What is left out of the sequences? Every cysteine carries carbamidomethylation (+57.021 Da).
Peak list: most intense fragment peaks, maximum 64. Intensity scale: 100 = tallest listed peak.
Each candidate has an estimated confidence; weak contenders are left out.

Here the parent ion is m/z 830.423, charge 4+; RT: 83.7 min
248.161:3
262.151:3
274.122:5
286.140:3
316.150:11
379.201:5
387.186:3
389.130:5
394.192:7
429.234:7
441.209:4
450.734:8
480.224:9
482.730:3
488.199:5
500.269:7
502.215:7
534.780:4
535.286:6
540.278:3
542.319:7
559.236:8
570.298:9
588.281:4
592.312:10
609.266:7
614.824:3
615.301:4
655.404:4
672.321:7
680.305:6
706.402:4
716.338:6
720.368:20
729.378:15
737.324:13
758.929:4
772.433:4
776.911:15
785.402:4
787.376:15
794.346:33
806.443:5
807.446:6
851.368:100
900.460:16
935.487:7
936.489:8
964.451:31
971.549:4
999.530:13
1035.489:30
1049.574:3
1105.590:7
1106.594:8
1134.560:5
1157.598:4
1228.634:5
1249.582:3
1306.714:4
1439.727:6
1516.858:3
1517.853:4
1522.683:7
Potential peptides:
1) LCGSGLQAIVSAAQTILLGDTDVAIGGGAESMSR - 99%
Modified residues: only the fixed ones | Theoretical neutral mass: 3317.6595 Da | Intensity explained: 59% | Source protein: Beta-ketothiolase BktB (bktB, Q0KBP1) | Species: Cupriavidus necator | Residues the ladder does not order: L1-C2, G3-L6, S11-A12, Q14-L18, G19-T21, S31-M32, S33-R34
Fragment matches:
mz,ion
262.15,y2
274.12,b2
286.14,int LGD
316.15,int TDV
387.19,int LGDT
389.13,int GDTD
480.22,y4
482.73,y10^2
588.28,b6
609.27,y5
680.31,y6
716.34,b7
737.32,y7
787.38,b8
794.35,y8
851.37,y9
900.46,b9
964.45,y10
999.53,b10
1035.49,y11
1134.56,y12
1157.60,b12
1228.63,b13
1249.58,y13
1439.73,b15-H2O
1522.68,y16

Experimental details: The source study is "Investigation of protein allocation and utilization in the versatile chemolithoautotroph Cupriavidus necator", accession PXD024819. This sample is of Cupriavidus necator H16 origin. The sample: strain: H16 (DSM 428); genome: GCA_000009285.2; material: whole cells; setting: chemostat steady state; medium: minimal medium, ammonium limitation (fructose carbon source); dilution rate: 0.25 per hour. Enzymatic digestion was performed using trypsin. Instrument: Q Exactive HF (fragmentation by HCD).